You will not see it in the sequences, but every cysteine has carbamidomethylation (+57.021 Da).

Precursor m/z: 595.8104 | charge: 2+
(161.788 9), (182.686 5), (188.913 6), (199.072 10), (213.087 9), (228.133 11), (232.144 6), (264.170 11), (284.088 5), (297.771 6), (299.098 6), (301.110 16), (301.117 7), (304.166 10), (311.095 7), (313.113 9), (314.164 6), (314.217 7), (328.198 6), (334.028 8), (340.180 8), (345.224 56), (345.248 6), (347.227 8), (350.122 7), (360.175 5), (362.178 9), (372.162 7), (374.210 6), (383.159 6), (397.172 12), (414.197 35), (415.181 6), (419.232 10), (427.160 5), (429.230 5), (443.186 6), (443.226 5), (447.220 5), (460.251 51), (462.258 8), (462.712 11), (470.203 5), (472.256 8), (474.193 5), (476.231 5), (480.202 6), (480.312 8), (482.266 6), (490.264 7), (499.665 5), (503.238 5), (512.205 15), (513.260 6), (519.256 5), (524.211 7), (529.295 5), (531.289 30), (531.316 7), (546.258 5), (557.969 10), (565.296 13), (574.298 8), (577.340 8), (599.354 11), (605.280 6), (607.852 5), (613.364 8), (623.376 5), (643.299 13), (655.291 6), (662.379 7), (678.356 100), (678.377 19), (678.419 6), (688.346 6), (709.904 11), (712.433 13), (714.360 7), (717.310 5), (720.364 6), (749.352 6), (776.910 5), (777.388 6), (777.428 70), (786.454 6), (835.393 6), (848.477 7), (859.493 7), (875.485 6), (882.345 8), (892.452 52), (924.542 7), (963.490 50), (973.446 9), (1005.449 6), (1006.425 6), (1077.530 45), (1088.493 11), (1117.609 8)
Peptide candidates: {"INADVFADIGR": "99%"}
Modified residues: none | Formula: C52H83N15O17 | Calculated mass: 1189.6091 Da | Bonds covered: 8 of 10 | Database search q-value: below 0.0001 | Species: Schizosaccharomyces pombe | Residues whose order the peaks leave open: I9-R11
Matched peaks: 228.13: b2; 328.20: y3-NH3; 345.22: y3; 397.17: b4-NH3; 414.20: b4; 443.23: y4-NH3; 447.22: int FADI; 460.25: y4; 513.26: b5; 531.29: y5; 678.36: y6; 777.43: y7; 892.45: y8; 963.49: y9; 1077.53: y10

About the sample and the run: The sample was prepared from Schizosaccharomyces pombe 927. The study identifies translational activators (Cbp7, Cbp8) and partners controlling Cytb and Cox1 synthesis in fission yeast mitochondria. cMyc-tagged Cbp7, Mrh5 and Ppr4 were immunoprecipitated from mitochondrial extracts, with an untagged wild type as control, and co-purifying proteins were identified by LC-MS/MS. Sample conditions: material: mitochondria; extract: anti-cMyc immunoprecipitate. Proteins were subjected to digestion with trypsin. Acquired on timsTOF Pro.